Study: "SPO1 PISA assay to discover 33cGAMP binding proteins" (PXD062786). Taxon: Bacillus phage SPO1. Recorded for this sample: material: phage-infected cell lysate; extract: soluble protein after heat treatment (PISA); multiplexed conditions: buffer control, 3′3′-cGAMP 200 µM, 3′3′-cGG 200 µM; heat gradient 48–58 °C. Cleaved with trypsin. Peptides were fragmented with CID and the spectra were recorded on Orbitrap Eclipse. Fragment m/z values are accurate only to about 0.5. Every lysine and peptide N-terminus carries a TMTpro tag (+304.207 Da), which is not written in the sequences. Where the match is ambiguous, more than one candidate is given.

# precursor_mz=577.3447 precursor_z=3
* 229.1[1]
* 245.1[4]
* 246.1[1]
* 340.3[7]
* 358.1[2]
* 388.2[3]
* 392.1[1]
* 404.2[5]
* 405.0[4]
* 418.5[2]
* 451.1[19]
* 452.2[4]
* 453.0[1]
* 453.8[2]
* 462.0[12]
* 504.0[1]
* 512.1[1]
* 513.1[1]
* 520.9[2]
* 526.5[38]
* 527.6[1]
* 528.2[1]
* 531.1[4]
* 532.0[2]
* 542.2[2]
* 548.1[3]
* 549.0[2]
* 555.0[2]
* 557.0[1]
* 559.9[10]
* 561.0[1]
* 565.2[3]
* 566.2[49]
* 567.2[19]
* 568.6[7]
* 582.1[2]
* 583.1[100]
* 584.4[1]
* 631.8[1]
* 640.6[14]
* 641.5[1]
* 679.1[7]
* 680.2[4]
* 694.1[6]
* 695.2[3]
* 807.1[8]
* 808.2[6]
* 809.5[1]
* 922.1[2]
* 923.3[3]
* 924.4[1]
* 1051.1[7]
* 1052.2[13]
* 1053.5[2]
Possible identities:
#1 IIYIDEIDK | 99%
PTMs: only the fixed ones
Elemental formula: C68[13C]14H134N12[15N]4O23
Mass error: -2.1 ppm
Matched intensity: 75%
Cleavages seen: 6 of 8
Neutral mass: 1729.012 Da
Order not fixed by the main ion series: I1-I2, D5-E6
Ions assigned:
* 229.1[1] (n/a)
* 245.1[4] (n/a)
* 246.1[1] (n/a)
* 340.3[7] (n/a)
* 358.1[2] (n/a)
* 388.2[3] (n/a)
* 392.1[1] (n/a)
* 404.2[5] (n/a)
* 405.0[4] (n/a)
* 418.5[2] (n/a)
* 451.1[19] (y(1))
* 452.2[4] (y(1) isotope)
* 453.0[1] (n/a)
* 453.8[2] (n/a)
* 462.0[12] (y(5)^2 or b(5)^2)
* 504.0[1] (n/a)
* 512.1[1] (n/a)
* 513.1[1] (n/a)
* 520.9[2] (n/a)
* 526.5[38] (b(6)^2)
* 527.6[1] (n/a)
* 528.2[1] (n/a)
* 531.1[4] (b(2))
* 532.0[2] (b(2) isotope)
* 542.2[2] (n/a)
* 548.1[3] (y(2)-H2O)
* 549.0[2] (n/a)
* 555.0[2] (n/a)
* 557.0[1] (n/a)
* 559.9[10] (n/a)
* 561.0[1] (n/a)
* 565.2[3] (n/a)
* 566.2[49] (y(2))
* 567.2[19] (y(2) isotope)
* 568.6[7] (n/a)
* 582.1[2] (n/a)
* 583.1[100] (b(7)^2)
* 584.4[1] (n/a)
* 631.8[1] (n/a)
* 640.6[14] (b(8)^2)
* 641.5[1] (n/a)
* 679.1[7] (y(3))
* 680.2[4] (y(3) isotope)
* 694.1[6] (b(3))
* 695.2[3] (b(3) isotope)
* 807.1[8] (b(4))
* 808.2[6] (n/a)
* 809.5[1] (n/a)
* 922.1[2] (n/a)
* 923.3[3] (y(5))
* 924.4[1] (y(5) isotope)
* 1051.1[7] (b(6))
* 1052.2[13] (n/a)
* 1053.5[2] (n/a)